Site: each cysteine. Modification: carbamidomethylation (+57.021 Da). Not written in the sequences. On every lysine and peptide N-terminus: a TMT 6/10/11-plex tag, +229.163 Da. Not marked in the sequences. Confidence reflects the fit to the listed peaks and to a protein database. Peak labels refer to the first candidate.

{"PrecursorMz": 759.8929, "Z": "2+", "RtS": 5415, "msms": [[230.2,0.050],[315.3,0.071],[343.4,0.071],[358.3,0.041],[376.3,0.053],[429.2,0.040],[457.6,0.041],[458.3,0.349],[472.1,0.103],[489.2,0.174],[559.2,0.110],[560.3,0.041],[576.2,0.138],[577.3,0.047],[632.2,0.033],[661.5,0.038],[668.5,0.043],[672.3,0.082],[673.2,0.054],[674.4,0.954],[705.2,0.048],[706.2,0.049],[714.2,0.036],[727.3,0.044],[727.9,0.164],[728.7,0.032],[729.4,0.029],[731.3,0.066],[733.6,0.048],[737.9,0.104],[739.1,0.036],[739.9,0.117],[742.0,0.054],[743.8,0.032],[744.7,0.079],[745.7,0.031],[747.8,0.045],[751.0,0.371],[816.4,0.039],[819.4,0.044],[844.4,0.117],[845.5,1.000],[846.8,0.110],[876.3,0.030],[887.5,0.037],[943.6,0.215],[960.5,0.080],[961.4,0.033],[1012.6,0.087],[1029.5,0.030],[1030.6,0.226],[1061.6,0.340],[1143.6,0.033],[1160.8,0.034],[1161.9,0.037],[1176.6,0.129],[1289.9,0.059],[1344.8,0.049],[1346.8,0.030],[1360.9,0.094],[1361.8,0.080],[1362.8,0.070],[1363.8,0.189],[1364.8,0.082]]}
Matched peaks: 489.2 (y4), 576.2 (y5), 845.5 (y8), 960.5 (y9), 1061.6 (y10), 1176.6 (y11), 343.4 (b1), 458.3 (b2), 674.4 (b4), 731.3 (b5), 844.4 (b6), 943.6 (b7), 1030.6 (b8), 1344.8 (b11), 1012.6 (b8-H2O), 315.3 (a1), 472.1 (y4-NH3 or y9-H2O++), 559.2 (b3 or y5-NH3), 751.0 (precursor-H2O++), 577.3 (y5 13C), 961.4 (y9 13C)
Likeliest peptide: LDTDGLVSPGCR 99%
Chemical formula: C60[13C]4H108N17[15N]O22S | Share of listed intensity explained: 66% | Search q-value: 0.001 | Observed mass: 1517.771 Da

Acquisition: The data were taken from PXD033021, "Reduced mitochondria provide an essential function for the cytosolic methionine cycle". The sample was prepared from Paratrimastix pyriformis. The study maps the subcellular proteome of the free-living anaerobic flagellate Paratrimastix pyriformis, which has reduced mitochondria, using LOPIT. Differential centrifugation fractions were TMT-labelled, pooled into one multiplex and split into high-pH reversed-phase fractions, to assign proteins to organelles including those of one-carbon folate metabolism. Sample details: material: cells; tmt channels: differential centrifugation subcellular fractions (LOPIT). Enzyme used for proteolysis: trypsin. Which instrument and fragmentation? Orbitrap Fusion and CID. Fragment tolerance: 0.5 m/z.